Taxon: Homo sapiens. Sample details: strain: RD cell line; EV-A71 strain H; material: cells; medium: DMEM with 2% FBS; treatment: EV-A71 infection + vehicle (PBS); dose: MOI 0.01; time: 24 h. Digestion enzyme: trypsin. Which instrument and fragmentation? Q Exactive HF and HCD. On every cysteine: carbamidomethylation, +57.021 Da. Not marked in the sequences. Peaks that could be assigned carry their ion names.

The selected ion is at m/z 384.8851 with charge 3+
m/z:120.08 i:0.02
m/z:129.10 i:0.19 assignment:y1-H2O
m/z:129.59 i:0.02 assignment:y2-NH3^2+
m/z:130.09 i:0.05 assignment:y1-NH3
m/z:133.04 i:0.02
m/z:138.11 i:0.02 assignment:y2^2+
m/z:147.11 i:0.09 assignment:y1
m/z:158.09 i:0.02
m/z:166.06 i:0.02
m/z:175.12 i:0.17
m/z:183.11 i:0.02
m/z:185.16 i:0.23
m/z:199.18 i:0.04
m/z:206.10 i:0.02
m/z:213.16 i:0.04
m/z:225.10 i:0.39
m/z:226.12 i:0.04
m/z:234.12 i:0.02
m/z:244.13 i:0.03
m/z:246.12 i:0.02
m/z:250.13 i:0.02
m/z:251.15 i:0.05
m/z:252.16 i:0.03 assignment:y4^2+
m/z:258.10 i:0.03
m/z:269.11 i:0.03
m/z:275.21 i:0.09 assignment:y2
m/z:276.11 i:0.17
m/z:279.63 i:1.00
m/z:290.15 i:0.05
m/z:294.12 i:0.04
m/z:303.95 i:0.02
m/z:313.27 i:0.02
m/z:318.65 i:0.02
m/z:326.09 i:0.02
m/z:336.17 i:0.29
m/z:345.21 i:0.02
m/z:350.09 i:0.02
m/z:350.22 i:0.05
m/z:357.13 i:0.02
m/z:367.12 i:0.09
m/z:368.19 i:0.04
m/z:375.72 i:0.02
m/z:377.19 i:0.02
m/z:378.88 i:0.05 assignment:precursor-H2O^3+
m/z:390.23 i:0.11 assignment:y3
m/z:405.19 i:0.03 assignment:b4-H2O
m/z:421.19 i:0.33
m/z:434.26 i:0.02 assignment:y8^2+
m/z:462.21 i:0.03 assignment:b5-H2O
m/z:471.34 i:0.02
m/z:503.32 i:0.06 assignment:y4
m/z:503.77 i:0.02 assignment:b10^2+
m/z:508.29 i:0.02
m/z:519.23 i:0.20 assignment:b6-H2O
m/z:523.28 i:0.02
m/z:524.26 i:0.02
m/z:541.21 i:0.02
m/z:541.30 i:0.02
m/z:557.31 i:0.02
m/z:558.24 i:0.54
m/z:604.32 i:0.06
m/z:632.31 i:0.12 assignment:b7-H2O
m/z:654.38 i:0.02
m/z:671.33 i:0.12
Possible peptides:
1) EGVHGGLIN[Deamidated]KK (0.99)
Mods: deamidation on N9; Chemical formula: C50H85N15O16; Calculated monoisotopic mass: 1151.6299 Da; Observed mass: 1151.633 Da; Stretches of unproven order: E1-V3, H4-L7